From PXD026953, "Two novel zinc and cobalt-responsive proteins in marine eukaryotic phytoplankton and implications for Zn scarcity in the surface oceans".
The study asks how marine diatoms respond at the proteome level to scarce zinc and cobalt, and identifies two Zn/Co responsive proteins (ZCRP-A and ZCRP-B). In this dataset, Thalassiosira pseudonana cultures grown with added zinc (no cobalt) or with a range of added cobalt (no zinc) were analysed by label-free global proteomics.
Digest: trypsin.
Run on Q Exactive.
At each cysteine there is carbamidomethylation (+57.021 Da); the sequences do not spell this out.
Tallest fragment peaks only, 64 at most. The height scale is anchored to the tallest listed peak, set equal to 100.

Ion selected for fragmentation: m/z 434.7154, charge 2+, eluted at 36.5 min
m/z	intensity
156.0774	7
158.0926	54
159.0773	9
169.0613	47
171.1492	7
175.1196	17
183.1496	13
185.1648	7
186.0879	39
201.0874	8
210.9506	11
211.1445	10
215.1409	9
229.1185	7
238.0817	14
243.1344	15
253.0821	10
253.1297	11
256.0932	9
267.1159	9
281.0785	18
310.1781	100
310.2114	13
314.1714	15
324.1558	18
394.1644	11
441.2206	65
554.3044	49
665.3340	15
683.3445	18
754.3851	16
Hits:
#1 NAEIMYK 99%
Monoisotopic mass: 867.4160 Da | Matched intensity: 69% | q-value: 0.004 | Precursor neutral mass: 867.416 Da
Explained peaks: 310.1781 y2, 441.2206 y3, 554.3044 y4, 683.3445 y5, 754.3851 y6, 186.0879 b2, 665.3340 y5-H2O, 169.0613 b2-NH3, 158.0926 a2, 201.0874 AE internal, 215.1409 EI-CO internal, 243.1344 EI internal, 314.1714 AEI internal